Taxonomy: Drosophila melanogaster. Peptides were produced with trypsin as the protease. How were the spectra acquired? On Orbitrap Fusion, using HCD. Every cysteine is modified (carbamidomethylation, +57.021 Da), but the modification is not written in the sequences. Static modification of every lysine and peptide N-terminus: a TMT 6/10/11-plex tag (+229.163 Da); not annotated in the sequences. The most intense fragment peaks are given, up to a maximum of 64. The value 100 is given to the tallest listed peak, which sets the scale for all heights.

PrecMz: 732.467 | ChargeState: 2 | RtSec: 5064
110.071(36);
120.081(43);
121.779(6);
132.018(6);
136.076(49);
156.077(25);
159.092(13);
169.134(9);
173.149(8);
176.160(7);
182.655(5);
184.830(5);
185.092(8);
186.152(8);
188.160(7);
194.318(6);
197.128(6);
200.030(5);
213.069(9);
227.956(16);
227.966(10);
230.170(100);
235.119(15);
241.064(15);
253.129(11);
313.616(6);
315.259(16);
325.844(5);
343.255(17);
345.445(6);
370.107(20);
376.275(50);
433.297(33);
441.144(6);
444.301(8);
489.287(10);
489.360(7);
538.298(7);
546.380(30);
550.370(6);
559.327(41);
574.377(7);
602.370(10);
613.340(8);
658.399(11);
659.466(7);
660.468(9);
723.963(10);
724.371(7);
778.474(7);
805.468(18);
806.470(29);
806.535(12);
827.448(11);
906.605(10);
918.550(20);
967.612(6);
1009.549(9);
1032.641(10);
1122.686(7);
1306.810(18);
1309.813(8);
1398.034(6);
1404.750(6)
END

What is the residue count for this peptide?
It has 9 residues.

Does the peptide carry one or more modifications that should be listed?
The answer is yes: deamidation on N3.

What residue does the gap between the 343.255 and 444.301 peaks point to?
The separation is 101.046, consistent with threonine (T) at residue mass 101.048.

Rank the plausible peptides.
LTN[Deamidated]VFIIGK
Chance of being right: 99%
Next best: none

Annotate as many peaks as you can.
{"imm F": 120.081, "cleaved tag": 230.170, "a1": 315.259, "b1": 343.255, "y1": 376.275, "y2": 433.297, "b2": 444.301, "y3": 546.380, "b3": 559.327, "b4": 658.399, "y4": 659.466, "b5": 805.468, "y5": 806.535, "b6": 918.550}

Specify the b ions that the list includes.
b1, b2, b3, b4, b5 and b6.

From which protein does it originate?
Small ribosomal subunit protein eS4 (RpS4, P41042), residues 222 to 230.